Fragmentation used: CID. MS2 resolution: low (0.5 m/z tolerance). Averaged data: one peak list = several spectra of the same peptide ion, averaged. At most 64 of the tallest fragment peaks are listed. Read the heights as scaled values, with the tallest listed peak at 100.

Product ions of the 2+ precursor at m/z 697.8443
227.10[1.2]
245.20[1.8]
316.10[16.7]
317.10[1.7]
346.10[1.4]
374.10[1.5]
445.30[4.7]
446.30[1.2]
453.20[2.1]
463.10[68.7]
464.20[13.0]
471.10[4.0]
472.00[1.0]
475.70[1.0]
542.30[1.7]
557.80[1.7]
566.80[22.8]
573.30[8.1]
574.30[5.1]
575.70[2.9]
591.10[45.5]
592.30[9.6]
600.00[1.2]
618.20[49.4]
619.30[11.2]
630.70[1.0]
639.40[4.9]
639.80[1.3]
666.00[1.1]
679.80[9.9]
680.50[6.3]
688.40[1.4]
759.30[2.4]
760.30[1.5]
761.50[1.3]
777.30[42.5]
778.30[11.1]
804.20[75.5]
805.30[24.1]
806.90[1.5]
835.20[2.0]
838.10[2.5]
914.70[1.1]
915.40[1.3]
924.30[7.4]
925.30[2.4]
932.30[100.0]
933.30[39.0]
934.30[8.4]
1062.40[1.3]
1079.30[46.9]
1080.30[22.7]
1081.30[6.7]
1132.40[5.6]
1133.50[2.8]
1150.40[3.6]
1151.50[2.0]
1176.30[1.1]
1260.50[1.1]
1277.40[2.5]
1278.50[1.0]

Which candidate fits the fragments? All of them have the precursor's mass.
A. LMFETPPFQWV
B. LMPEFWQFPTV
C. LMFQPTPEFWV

B = LMPEFWQFPTV.

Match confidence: 99%
Marked peaks: 316.10 = y3, 463.10 = y4, 591.10 = y5, 777.30 = y6, 924.30 = y7, 1150.40 = y9, 471.10 = b4, 618.20 = b5, 804.20 = b6, 932.30 = b7, 1079.30 = b8, 1277.40 = b10, 759.30 = y6-H2O, 1132.40 = y9-H2O, 453.20 = b4-H2O, 464.20 = y4 isotope, 472.00 = b4 isotope, 619.30 = b5 isotope, 778.30 = y6 isotope, 805.30 = b6 isotope, 925.30 = y7 isotope, 933.30 = b7 isotope, 1080.30 = b8 isotope, 1133.50 = y9-H2O isotope, 1151.50 = y9 isotope, 1278.50 = b10 isotope